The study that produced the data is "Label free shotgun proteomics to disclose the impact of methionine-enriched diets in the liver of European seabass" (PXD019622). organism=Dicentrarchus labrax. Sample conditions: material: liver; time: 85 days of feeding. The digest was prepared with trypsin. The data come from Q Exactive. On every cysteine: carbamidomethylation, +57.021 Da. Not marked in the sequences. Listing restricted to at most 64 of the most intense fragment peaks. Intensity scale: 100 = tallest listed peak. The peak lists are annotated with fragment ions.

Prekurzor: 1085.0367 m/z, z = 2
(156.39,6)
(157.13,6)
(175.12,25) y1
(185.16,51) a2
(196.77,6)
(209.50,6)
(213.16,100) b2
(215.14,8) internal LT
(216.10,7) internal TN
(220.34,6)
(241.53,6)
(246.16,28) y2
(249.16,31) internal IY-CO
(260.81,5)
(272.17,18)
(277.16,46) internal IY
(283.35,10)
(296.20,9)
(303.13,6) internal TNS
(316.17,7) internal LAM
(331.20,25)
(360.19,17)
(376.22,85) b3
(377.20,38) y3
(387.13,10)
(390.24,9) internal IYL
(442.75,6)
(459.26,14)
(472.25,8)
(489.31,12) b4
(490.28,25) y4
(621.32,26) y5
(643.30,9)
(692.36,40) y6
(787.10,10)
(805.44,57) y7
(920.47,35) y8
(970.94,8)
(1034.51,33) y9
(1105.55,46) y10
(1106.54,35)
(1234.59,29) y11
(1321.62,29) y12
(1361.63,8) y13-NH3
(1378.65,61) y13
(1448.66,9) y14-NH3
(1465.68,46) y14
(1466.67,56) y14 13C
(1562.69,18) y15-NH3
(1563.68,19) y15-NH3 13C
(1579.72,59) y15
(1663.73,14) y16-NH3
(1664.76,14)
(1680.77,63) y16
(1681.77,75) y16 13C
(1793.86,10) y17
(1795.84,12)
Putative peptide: VIYLTNSGSEANDLAMLMAR
Confidence: confident
PTMs: none
Theoretical neutral mass: 2168.0606 Da
Precursor neutral mass: 2168.059 Da
Stretches of unproven order: V1-I2